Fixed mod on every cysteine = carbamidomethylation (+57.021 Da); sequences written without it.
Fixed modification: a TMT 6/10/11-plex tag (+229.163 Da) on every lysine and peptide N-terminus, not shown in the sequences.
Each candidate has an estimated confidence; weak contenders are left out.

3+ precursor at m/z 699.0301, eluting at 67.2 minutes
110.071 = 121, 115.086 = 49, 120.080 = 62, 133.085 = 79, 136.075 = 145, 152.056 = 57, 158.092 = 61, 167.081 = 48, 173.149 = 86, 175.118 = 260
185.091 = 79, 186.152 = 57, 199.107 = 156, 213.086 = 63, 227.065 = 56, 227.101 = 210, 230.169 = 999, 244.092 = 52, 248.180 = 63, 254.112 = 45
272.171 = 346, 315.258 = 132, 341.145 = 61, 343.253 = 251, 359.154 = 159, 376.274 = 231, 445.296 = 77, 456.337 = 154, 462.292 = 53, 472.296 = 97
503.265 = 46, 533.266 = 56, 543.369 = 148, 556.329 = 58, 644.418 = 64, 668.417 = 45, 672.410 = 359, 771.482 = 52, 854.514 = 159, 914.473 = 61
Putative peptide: ILSEVT(+79.97)PDQSKPEN
Probability correct: 95%
PTMs: phosphorylation on T6 | Formula: C82[13C]8H150N19[15N]2O33P | Theoretical neutral mass: 2094.0652 Da | Mass error: +1.6 ppm | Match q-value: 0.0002 | Protein match: Protein Mis18-beta (OIP5, O43482) | Protein's organism: Homo sapiens | Neutral mass: 2094.068 Da
Peak labels: 230.17 -> cleaved tag, 244.09 -> y2-H2O, 315.26 -> a1, 341.15 -> y3-H2O, 343.25 -> b1, 359.15 -> y3, 456.34 -> b2, 543.37 -> b3, 644.42 -> a4, 672.41 -> b4, 771.48 -> b5, 854.51 -> b6-H3PO4, 914.47 -> y6-NH3

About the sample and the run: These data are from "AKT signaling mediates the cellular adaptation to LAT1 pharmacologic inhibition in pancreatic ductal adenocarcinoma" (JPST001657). The sample was obtained from Homo sapiens. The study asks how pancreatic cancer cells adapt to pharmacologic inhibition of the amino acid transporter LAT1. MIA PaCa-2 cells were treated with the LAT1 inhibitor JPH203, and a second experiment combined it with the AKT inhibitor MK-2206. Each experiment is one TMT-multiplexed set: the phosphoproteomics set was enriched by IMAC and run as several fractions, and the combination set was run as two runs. The sample was digested using trypsin. The instrument was Q Exactive.